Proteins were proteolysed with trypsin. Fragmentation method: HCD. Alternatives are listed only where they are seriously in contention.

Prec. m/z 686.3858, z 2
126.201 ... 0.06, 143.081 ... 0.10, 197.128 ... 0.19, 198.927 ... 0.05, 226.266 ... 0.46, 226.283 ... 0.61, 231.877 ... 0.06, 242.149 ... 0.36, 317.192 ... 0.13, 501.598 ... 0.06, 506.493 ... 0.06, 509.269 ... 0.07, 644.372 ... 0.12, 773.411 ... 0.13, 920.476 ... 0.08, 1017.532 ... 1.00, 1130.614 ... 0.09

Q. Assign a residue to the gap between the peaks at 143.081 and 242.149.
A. The observed gap, 99.068, agrees with the residue mass of valine (V), 99.068.

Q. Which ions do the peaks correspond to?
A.
y3 317.192
y6 644.372
y7 773.411
y8 920.476
y9 1017.532
y9^2 509.269
y10 1130.614
b2 143.081
b3 242.149

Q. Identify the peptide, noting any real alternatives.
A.
1. AAVLPFELVDAAR [confident, 99%]

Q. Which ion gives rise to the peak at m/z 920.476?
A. Peak at m/z 920.476, assigned y8: the last 8 residues (FELVDAAR), charge 1+.